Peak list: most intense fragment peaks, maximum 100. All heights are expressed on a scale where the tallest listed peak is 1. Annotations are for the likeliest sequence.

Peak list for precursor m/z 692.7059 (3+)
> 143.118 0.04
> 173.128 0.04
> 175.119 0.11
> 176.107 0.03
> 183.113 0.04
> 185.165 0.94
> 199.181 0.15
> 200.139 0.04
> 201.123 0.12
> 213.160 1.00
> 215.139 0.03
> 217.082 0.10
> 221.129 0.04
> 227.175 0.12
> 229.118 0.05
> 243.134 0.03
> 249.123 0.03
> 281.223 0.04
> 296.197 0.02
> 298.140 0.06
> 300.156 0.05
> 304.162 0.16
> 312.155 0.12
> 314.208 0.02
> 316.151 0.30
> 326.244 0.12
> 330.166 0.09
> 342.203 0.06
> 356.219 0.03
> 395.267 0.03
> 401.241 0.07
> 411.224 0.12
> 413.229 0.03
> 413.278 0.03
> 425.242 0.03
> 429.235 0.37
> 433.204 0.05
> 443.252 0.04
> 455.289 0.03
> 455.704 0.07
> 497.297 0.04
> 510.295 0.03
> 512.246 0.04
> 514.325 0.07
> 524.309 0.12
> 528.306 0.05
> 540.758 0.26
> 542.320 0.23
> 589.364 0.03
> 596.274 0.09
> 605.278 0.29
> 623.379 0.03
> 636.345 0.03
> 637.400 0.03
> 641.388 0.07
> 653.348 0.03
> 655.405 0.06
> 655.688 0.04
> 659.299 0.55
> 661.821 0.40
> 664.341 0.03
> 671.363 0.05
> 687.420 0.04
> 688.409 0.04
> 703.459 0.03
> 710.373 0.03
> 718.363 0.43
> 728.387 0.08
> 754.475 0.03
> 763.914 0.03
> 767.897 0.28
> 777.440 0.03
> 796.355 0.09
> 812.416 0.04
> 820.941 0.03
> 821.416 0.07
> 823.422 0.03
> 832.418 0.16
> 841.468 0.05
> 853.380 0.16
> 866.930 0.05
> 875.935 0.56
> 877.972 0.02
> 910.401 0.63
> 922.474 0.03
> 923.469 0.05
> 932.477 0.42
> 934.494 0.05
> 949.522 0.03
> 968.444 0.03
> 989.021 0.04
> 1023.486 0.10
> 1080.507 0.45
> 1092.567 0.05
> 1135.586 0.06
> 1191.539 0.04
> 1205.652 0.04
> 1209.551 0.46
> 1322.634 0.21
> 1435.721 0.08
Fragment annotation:
m/z 175.119: y1+ +R
m/z 304.162: y2+ +E
m/z 433.204: y3+ +E
m/z 659.299: y5+ +PE
m/z 796.355: y6+ +H
m/z 853.380: y7+ +G
m/z 910.401: y8+ +G
m/z 455.704: y8++
m/z 1023.486: y9+ +I
m/z 512.246: y9++
m/z 1080.507: y10+ +G
m/z 540.758: y10++
m/z 1209.551: y11+ +E
m/z 605.278: y11++
m/z 1322.634: y12+ +I
m/z 661.821: y12++
m/z 1435.721: y13+ +L
m/z 718.363: y13++
m/z 767.897: y14++ +V
m/z 832.418: y15++ +E
m/z 875.935: y16++ +S
m/z 932.477: y17++ +I
m/z 989.021: y18++ +L
m/z 213.160: b2+ +VL
m/z 326.244: b3+ +I
m/z 413.278: b4+ +S
m/z 542.320: b5+ +E
m/z 641.388: b6+ +V
m/z 754.475: b7+ +L
m/z 1191.539: y11-H2O+
m/z 596.274: y11-H2O++
m/z 866.930: y16-H2O++
m/z 923.469: y17-H2O++
m/z 395.267: b4-H2O+
m/z 524.309: b5-H2O+
m/z 623.379: b6-H2O+
m/z 877.972: b17-H2O++
m/z 185.165: a2+
m/z 514.325: a5+
m/z 173.128: int. IS-CO
m/z 183.113: int. IS-H2O
m/z 199.181: int. LI-CO
m/z 201.123: int. IS
m/z 215.139: int. IE-CO
m/z 217.082: int. SE
m/z 227.175: int. LI
m/z 229.118: int. EV
m/z 243.134: int. IE
m/z 296.197: int. LIS-H2O
m/z 298.140: int. SEV-H2O
m/z 300.156: int. IEG
m/z 312.155: int. ISE-H2O
m/z 314.208: int. LIS
m/z 316.151: int. SEV
m/z 330.166: int. ISE
m/z 342.203: int. EVL
m/z 356.219: int. LIE
m/z 429.235: int. ISEV
m/z 443.252: int. LISE
m/z 455.289: int. EVLI
Ranked matches:
#1 VLISEVLIEGIGGHPEEER (99%)
Modified residues: none; Molecular formula: C91H150N24O31; Monoisotopic mass: 2075.0899 Da; Precursor error: +2.9 ppm; Matched intensity: 87%; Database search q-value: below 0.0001; Order not fixed by the main ion series: P15-E16

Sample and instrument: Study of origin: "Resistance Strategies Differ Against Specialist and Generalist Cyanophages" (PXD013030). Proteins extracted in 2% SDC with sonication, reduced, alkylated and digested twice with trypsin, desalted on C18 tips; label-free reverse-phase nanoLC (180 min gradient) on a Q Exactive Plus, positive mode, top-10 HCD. The sample: organism: Synechococcus; treatment: cyanophage infection. The digesting enzyme was trypsin. The fragmentation method was HCD.